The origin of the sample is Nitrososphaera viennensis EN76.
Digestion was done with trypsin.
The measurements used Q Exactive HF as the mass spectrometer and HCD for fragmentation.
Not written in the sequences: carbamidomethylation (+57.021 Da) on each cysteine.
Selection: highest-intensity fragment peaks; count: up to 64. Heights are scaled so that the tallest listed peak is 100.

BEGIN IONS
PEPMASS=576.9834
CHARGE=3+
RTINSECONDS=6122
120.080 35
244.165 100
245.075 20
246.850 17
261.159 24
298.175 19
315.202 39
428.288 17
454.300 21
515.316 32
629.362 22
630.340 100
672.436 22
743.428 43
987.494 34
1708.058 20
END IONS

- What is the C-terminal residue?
  Lysine [K].

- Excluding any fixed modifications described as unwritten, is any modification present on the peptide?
  No, none to report.

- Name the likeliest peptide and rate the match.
  APSIIFIDEIDSIAPK
Conf.: probable
Close rivals: nothing close

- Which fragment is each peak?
  244.165 y2; 315.202 y3; 428.288 y4; 515.316 y5; 630.340 y6; 743.428 y7; 987.494 y9; 629.362 b6; 298.175 y3-NH3; 245.075 int(DE); 261.159 int(IF); 120.080 imm(F)

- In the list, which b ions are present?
  b6.